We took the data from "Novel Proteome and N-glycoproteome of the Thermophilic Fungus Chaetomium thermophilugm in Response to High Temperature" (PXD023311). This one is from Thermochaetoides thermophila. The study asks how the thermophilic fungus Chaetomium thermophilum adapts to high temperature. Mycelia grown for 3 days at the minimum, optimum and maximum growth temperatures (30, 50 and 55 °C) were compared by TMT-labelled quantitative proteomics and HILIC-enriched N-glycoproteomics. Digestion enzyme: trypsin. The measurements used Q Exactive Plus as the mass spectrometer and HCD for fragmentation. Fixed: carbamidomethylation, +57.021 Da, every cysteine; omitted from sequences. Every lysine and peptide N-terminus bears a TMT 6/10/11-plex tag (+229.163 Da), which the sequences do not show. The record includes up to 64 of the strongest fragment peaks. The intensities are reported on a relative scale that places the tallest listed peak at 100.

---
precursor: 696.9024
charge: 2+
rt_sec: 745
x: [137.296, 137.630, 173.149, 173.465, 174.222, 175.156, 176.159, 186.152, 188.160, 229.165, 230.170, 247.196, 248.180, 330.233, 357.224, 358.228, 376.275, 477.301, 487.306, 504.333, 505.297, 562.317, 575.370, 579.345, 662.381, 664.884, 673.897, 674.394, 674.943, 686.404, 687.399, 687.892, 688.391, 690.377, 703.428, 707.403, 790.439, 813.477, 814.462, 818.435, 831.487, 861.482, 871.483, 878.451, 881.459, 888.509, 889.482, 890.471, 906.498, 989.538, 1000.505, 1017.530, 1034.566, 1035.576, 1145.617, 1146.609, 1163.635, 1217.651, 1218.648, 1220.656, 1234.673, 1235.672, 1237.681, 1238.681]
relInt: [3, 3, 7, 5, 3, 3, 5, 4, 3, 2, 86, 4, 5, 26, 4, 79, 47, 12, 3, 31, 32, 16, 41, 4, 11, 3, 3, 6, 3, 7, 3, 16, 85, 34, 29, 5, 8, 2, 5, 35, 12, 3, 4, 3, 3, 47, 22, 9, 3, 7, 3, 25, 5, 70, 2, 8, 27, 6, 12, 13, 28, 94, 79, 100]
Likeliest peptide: QFGQQAQK, 99%
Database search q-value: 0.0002
Source protein: Adenylate kinase (ADK1, G0RY15)
Residues: 29-36
Precursor neutral mass: 1391.790 Da
Assigned peaks:
mz,ion
230.170,tag ion
330.233,a1
358.228,b1
376.275,y1
477.301,a2
487.306,y2-NH3
504.333,y2
505.297,b2
562.317,b3
575.370,y3
662.381,a4
686.404,y4-NH3
687.892,precursor-H2O 2+
688.391,precursor-NH3 2+
690.377,b4
703.428,y4
790.439,a5
814.462,y5-NH3
818.435,b5
831.487,y5
871.483,y6-NH3
888.509,y6
989.538,a7
1000.505,b7-NH3
1017.530,b7
1035.576,y7